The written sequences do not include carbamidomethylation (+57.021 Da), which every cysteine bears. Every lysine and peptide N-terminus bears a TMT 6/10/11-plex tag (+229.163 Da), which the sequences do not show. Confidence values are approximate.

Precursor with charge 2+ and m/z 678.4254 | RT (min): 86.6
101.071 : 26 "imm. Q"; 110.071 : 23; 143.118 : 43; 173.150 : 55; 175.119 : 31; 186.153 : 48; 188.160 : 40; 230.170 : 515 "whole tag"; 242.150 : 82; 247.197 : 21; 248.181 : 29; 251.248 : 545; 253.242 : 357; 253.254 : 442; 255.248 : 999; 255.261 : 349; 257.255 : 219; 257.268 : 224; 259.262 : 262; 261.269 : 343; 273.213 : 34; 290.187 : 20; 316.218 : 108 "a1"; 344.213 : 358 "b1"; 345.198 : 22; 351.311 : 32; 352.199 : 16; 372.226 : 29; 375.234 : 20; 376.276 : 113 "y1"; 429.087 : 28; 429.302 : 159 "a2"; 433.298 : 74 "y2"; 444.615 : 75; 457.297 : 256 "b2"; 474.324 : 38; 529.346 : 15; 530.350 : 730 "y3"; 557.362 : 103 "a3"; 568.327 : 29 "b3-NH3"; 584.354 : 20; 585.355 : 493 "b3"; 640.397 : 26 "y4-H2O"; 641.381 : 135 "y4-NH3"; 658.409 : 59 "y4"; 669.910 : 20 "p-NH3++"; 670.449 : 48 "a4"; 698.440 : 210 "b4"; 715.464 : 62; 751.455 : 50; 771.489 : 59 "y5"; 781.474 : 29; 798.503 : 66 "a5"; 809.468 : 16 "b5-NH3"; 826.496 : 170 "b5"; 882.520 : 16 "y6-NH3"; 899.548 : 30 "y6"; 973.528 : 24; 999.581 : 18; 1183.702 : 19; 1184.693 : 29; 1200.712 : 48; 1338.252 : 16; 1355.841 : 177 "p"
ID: NLQLQPGK
ID confidence: very strong
Could also be: none
Molecular formula: C55[13C]8H108N14[15N]2O16
Explained intensity: 46%
Bonds covered: 7 of 7
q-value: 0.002
Protein's organism: Cyprinodon variegatus
Observed mass: 1354.836 Da
Cleavage: one end was not made by the enzyme
Residues whose order the peaks leave open: none

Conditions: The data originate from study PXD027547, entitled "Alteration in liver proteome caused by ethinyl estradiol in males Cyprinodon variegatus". The sample material stems from Cyprinodon variegatus. Experimental condition: run type: fraction series; material: liver; sex: male; TMT mix: 5 ethinyl estradiol 100 ng/L pools and 5 solvent control (DMSO) pools; time: 7 days exposure. The peptides come from proteins digested with trypsin. MS/MS acquired on LTQ Orbitrap Elite.